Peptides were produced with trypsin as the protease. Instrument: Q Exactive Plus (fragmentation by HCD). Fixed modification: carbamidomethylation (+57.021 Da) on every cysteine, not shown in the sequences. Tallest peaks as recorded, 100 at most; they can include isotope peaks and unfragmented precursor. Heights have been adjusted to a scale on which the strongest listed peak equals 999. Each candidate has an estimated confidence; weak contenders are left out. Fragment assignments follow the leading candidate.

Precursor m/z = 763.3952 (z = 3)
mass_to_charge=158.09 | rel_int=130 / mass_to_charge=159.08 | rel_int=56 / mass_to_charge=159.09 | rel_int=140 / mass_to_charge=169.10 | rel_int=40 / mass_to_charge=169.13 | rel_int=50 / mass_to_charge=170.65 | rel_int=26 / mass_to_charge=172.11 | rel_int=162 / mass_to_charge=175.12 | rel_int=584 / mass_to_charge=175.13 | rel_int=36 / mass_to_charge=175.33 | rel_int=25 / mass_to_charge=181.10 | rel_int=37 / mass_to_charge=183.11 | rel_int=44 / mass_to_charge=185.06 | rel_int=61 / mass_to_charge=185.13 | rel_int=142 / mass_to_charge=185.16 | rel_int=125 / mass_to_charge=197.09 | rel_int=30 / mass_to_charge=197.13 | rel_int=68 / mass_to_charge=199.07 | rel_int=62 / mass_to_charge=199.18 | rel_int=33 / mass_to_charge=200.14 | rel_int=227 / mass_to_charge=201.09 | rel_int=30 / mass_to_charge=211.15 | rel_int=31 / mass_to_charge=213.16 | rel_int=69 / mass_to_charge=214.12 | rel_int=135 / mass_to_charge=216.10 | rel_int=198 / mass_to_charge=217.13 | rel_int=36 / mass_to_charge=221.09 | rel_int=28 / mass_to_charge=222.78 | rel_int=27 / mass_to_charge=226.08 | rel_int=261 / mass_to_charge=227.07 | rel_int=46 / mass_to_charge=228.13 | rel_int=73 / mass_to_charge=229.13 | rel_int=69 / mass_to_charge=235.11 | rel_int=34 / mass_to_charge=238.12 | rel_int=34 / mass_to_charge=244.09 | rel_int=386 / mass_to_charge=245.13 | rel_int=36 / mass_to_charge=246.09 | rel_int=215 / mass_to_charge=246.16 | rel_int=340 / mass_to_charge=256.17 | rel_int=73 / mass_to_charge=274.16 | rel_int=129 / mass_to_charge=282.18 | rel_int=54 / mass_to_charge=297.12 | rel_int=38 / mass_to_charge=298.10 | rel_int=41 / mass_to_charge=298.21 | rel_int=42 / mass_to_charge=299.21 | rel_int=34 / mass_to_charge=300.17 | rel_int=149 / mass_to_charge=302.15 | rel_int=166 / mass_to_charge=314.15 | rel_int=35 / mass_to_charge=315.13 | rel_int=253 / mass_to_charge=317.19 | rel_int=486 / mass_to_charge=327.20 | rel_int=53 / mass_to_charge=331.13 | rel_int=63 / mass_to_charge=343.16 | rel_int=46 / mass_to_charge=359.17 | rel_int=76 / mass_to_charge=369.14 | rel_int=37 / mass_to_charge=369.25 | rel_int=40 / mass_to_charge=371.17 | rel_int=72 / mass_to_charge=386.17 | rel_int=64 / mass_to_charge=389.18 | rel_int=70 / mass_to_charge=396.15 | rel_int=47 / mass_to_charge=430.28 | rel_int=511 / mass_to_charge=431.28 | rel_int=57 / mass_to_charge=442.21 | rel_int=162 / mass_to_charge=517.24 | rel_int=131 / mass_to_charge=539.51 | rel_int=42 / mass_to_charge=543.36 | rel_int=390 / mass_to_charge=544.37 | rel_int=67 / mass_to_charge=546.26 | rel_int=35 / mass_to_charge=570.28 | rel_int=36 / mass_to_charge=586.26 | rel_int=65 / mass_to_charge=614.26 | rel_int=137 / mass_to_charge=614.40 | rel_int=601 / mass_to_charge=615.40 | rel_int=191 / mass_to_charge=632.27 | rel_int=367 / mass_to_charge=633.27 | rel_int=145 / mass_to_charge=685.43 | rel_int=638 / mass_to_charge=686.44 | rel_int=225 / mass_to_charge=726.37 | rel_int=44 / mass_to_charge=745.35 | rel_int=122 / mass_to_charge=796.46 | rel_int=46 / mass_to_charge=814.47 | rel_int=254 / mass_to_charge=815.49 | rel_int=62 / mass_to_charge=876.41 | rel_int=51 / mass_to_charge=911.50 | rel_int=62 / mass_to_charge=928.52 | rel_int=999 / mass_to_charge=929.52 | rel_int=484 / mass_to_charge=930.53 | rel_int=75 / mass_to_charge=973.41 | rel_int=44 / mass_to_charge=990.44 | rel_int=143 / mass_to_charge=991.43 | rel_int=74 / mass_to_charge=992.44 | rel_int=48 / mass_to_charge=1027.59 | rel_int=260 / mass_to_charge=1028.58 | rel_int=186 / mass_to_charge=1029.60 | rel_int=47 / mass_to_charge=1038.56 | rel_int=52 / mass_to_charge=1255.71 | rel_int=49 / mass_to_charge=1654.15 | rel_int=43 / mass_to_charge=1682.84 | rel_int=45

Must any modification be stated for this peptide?
Negative.

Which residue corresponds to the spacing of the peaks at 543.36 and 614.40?
The gap comes to 71.04. The residue that fits is alanine (A), residue mass 71.04.

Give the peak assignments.
928.52 is y9 | 685.43 is y7 | 614.40 is y6 | 175.12 is y1 | 430.28 is y4 | 317.19 is y3 | 929.52 is y9 13C | 543.36 is y5 | 244.09 is internal NE | 246.16 is y2 | 226.08 is internal NE-H2O | 1027.59 is y10 | 814.47 is y8 | 315.13 is internal NEA | 686.44 is y7 13C | 246.09 is internal MN | 216.10 is internal SGA | 615.40 is y6 13C | 302.15 is internal PGF | 442.21 is b5-H2O | 300.17 is y3-NH3 | 185.13 is internal AL | 214.12 is internal VN | 517.24 is internal PGFSGA | 158.09 is y1-NH3 | 185.16 is internal LV-CO | 359.17 is internal LMN | 930.53 is y9 13C2 | 228.13 is a3 | 256.17 is internal AAL | 389.18 is internal PGFS | 229.13 is y2-NH3 | 213.16 is internal LV | 544.37 is y5 13C | 586.26 is b7-H2O | 386.17 is internal NEAA | 331.13 is internal SGAD | 911.50 is y9-NH3 | 431.28 is y4 13C | 159.08 is b2 | 327.20 is internal NLV | 796.46 is y8-H2O | 343.16 is internal VNE | 298.21 is internal ALL | 369.25 is internal AALL | 297.12 is internal NEA-H2O | 238.12 is b3-H2O | 235.11 is internal FS | 201.09 is internal EA

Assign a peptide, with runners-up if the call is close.
GTPGFSGADLMNLVNEAALLAAR (secure, 99%)

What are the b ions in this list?
b2.